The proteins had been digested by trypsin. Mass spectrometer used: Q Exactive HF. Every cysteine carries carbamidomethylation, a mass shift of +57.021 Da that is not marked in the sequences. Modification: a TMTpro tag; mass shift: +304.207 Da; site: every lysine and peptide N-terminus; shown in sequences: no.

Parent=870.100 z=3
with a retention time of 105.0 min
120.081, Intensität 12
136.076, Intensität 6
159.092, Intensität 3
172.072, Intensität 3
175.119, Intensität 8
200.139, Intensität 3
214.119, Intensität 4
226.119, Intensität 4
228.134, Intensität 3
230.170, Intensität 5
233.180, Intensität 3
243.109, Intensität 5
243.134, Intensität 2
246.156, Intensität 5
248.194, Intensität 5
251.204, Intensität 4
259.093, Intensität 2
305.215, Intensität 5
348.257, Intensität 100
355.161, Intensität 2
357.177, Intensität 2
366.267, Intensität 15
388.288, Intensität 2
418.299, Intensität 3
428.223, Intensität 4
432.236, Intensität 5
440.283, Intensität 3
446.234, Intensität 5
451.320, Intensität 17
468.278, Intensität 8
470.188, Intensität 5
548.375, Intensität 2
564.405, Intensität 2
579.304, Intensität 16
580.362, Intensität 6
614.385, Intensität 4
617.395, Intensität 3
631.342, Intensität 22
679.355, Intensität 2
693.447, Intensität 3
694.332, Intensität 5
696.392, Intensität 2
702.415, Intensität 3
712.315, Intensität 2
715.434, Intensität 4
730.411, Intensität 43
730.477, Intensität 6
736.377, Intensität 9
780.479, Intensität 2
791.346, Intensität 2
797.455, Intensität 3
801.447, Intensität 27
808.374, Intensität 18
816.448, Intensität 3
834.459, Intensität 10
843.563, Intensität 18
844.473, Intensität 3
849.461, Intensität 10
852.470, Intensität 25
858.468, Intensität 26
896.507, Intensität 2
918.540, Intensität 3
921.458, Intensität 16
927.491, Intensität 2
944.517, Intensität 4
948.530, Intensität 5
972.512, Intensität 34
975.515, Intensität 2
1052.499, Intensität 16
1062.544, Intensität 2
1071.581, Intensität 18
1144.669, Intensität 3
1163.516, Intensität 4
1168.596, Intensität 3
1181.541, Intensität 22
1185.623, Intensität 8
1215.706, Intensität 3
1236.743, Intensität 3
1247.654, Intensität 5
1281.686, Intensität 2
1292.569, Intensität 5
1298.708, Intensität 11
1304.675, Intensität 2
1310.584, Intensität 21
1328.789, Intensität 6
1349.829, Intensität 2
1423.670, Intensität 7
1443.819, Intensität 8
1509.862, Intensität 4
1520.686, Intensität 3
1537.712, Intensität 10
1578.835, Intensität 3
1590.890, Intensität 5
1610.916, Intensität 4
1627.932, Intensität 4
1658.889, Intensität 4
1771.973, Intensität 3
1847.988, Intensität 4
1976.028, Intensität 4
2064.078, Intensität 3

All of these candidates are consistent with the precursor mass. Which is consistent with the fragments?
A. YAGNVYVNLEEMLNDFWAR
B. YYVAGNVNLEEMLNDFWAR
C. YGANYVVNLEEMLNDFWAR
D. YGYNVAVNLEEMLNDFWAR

Choice B (YYVAGNVNLEEMLNDFWAR). Matched b and y ions stand at 17 for A, 21 for B, 17 for C and 17 for D.

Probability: 99%
Ion assignments:
* 730.411 = b3+
* 972.512 = b6+
* 801.447 = b4+
* 858.468 = b5+
* 631.342 = b2+
* 1181.541 = y9+
* 1310.584 = y10+
* 808.374 = y6+
* 1071.581 = b7+
* 579.304 = y4+
* 1052.499 = y8+
* 921.458 = y7+
* 120.081 = immonium F
* 1298.708 = b9+
* 1537.712 = y12+
* 468.278 = b1+
* 1185.623 = b8+
* 175.119 = y1+
* 1423.670 = y11+
* 136.076 = immonium Y
* 305.215 = tag ion
* 1292.569 = y10-H2O+
* 694.332 = y5+
* 243.109 = int. AGN
* 246.156 = y2+
* 432.236 = y3+
* 944.517 = a6+
* 214.119 = int. NV
* 228.134 = int. NL
* 1168.596 = b8-NH3+
* 200.139 = int. NL-CO
* 1520.686 = y12-NH3+
* 172.072 = int. GN
* 159.092 = immonium W
* 702.415 = a3+
* 440.283 = a1+
* 243.134 = int. LE
* 259.093 = int. EE
* 791.346 = y6-NH3+
* 357.177 = int. NLE
* 1281.686 = b9-NH3+